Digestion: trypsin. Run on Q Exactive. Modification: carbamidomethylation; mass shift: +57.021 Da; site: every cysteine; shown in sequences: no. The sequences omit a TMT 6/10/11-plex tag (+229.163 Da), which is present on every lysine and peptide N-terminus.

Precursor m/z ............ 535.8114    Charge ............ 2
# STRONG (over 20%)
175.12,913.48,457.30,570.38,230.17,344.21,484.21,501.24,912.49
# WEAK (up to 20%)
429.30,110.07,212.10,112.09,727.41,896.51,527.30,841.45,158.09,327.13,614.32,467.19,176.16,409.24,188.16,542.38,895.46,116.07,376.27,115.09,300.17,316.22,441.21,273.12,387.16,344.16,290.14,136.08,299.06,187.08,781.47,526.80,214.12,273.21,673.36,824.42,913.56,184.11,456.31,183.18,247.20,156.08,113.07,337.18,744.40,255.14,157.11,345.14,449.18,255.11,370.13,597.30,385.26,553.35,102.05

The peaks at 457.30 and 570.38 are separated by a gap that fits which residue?
The spacing comes out at 113.08. That corresponds to leucine or isoleucine (L/I), residue mass 113.08.

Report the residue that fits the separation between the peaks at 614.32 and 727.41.
Gap 113.09: leucine or isoleucine (L/I), residue mass 113.08.

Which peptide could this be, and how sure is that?
NIIPNDR, probable, 95%

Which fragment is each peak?
imm(R-NH3) 112.09
y1-H2O 157.11
y1-NH3 158.09
y1 175.12
internal PN-CO 184.11
internal PN 212.10
intact tag 230.17
y2-NH3 273.12
y2 290.14
a1 316.22
internal PND 327.13
b1 344.21
y3-NH3 387.16
a2 429.30
b2 457.30
y4-NH3 484.21
y4 501.24
precursor-H2O^2+ 526.80
precursor-NH3^2+ 527.30
a3 542.38
b3-NH3 553.35
b3 570.38
y5-NH3 597.30
y5 614.32
y6 727.41
b5 781.47
b6 896.51

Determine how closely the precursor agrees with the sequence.
m/z (calc) = 535.8114; error = 0.0 ppm.

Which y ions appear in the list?
y1, y2, y4, y5 and y6.